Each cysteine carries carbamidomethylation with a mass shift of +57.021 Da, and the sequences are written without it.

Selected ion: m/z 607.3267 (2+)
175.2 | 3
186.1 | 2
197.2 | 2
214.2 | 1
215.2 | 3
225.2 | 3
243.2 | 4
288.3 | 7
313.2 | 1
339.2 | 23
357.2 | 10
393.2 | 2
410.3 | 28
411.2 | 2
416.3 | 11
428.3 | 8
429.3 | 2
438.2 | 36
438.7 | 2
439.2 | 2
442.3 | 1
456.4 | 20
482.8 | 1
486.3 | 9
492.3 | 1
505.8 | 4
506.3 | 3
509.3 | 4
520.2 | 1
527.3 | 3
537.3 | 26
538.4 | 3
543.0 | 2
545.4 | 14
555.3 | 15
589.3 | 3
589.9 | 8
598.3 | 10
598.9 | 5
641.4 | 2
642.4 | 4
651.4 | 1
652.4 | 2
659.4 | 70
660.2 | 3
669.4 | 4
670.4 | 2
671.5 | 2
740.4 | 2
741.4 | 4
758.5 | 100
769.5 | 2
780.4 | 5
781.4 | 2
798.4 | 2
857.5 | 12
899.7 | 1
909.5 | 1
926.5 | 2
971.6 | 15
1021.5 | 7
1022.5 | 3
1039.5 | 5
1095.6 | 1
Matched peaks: 175.2: y1+ +R; 288.3: y2+ +I; 416.3: y3+ +Q; 545.4: y4+ +E; 659.4: y5+ +N; 758.5: y6+ +V; 857.5: y7+ +V; 971.6: y8+ +N; 486.3: y8++; 243.2: b2+ +EL; 357.2: b3+ +N; 456.4: b4+ +V; 555.3: b5+ +V; 669.4: b6+ +N; 798.4: b7+ +E; 926.5: b8+ +Q; 1039.5: b9+ +I; 642.4: y5-NH3+; 741.4: y6-NH3+; 225.2: b2-H2O+; 339.2: b3-H2O+; 438.2: b4-H2O+; 537.3: b5-H2O+; 780.4: b7-H2O+; 1021.5: b9-H2O+; 215.2: a2+; 428.3: a4+; 598.3: p-H2O++; 660.2: y5+ M+1; 670.4: b6+ M+1
Peptide: ELNVVNEQIR
Certainty: 0.99
Formula: C51H88N16O18
Theoretical neutral mass: 1212.6463 Da
Share of listed intensity explained: 81%
Cleavages seen: 8 of 9
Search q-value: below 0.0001
Organism: Prymnesium parvum
Measured neutral mass: 1212.639 Da

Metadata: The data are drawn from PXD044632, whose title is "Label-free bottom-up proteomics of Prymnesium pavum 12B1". The sample derives from Prymnesium parvum. The sample: strain: 12B1; material: lyophilized cell pellet; extract: tryptic peptides (urea/SDS lysate). Protein digestion was performed with trypsin. The instrument in this experiment was Orbitrap Fusion; ions were fragmented by CID. Fragment m/z values are accurate only to about 0.5.